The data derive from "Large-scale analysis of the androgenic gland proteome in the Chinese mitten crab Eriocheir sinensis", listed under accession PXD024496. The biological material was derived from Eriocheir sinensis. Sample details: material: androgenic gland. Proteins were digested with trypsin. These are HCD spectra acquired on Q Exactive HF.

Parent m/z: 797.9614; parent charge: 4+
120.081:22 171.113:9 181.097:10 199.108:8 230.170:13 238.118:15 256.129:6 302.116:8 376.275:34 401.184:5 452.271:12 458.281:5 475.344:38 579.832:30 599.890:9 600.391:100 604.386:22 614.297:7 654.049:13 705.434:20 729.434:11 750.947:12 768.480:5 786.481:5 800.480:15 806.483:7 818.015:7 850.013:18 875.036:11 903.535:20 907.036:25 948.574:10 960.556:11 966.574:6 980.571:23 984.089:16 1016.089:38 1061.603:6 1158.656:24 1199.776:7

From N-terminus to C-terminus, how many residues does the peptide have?
The peptide has 24 residues.

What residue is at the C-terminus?
K = lysine.

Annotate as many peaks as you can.
376.275 y1; 475.344 y2; 604.386 y3; 705.434 y4; 806.483 y5; 903.535 y6; 452.271 y6^2; 960.556 y7; 1061.603 y8; 1158.656 y9; 579.832 y9^2; 458.281 b2; 729.434 b5; 1199.776 b7; 600.391 b7^2; 750.947 b10^2; 800.480 b11^2; 850.013 b12^2; 907.036 b13^2; 980.571 b14^2; 1016.089 b15^2; 171.113 int. GI; 181.097 int. PT-H2O; 199.108 int. PT; 238.118 int. PTG-H2O; 256.129 int. PTG; 302.116 int. PGM[Oxidation]; 401.184 int. PGM[Oxidation]V; 614.297 int. PGM[Oxidation]VVN; 120.081 imm F; 230.170 intact tag

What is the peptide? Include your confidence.
[TMT6plex]-VETGILK[TMT6plex]PGM[Oxidation]VVNFAPTGPTTEVK[TMT6plex]
Confidence: probable
Other possibilities: [TMT6plex]-VETGILK[TMT6plex]P[Oxidation]GMVVNFAPTGPTTEVK[TMT6plex] [outside chance]
The fragments leave the site open.

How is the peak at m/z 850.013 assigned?
m/z 850.013 corresponds to b12^2, i.e. the first 12 residues (VETGILKPGMVV), charge 2+.